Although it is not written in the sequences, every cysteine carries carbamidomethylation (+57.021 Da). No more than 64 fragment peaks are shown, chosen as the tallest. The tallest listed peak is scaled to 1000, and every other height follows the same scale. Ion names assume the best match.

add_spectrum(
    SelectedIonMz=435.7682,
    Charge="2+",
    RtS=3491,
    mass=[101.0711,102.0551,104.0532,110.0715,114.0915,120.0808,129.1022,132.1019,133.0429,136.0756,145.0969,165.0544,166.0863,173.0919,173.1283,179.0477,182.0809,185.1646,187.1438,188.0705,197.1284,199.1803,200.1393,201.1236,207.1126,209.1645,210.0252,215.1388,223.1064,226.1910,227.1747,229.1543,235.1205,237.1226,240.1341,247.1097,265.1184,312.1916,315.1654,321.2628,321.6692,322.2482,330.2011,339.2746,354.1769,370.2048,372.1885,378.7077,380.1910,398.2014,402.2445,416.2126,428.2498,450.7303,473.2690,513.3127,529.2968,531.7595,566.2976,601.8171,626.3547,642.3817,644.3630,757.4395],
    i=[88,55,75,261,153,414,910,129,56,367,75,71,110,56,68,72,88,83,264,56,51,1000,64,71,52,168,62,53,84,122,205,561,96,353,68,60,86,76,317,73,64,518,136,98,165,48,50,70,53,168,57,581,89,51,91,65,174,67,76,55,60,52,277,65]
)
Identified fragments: 102.0551 -> imm(E); 114.0915 -> y_1-H2O; 132.1019 -> y_1; 199.1803 -> a_2; 209.1645 -> b_2-H2O; 227.1747 -> b_2; 229.1543 -> y_2; 312.1916 -> y_3-H2O; 315.1654 -> internal GEK; 330.2011 -> y_3; 416.2126 -> internal GEKT; 428.2498 -> internal LGEK; 626.3547 -> y_6-H2O; 642.3817 -> b_6; 644.3630 -> y_6; 757.4395 -> y_7
Matches:
1) LLGEKTPL, fairly confident
2) IISSQIPL, doubtful
More than one peptide fits the precursor and some of the fragments.
PTMs: none
Calculated mass: 869.5222 Da
Precursor error: -0.4 ppm
Matched intensity: 38%
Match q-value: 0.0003
Taxon: Homo sapiens
Observed mass: 869.522 Da

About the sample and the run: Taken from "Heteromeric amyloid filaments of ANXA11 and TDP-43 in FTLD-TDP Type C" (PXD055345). Species sampled: Homo sapiens. The peptides come from proteins digested with chymotrypsin. These are HCD spectra acquired on Q Exactive Plus.